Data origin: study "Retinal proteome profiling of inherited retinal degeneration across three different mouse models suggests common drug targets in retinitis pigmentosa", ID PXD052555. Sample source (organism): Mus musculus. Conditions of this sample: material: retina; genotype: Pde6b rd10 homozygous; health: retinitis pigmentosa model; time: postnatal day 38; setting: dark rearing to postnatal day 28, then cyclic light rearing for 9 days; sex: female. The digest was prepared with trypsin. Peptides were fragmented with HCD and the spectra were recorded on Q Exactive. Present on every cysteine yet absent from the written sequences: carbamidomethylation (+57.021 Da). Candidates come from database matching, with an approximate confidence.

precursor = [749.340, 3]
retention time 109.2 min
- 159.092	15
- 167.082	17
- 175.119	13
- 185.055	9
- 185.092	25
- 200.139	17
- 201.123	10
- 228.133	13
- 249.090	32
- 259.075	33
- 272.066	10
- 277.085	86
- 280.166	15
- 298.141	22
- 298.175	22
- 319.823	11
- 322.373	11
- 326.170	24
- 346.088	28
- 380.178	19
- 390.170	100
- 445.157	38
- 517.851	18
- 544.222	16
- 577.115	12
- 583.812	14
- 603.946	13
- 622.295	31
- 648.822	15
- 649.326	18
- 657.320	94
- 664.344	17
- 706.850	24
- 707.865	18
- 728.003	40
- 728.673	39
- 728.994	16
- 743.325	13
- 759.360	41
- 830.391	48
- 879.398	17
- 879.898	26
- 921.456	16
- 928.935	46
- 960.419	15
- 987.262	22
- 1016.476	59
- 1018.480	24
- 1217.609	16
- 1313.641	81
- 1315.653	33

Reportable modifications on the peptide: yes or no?
Yes, oxidation on M1.

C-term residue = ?
R, arginine.

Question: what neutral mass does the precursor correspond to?
Using (m/z − 1.00728) × 3, the mass is 2244.998 Da.

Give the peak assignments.
- imm. W, 159.092
- PS-18 internal, 167.082
- y1, 175.119
- PS internal, 185.092
- SL internal, 201.123
- a2, 249.090
- b2-18, 259.075
- b2, 277.085
- PSL-18 internal, 280.166
- PSL internal, 298.175
- b3-64, 326.170
- DDD internal, 346.088
- y6^2+, 380.178
- b3, 390.170
- VDDD internal, 445.157
- y5, 622.295
- y11^2+, 657.320
- y6, 759.360
- y7, 830.391
- y15^2+, 879.398
- y15^2+ iso1, 879.898
- y16^2+, 928.935
- y8, 1016.476
- y11, 1313.641

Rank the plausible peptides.
M[+15.9949]EIVDDDVPSLWAHGFQDR (good, 90%)

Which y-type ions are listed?
y1, y5, y6, y7, y8, y11, y15 and y16.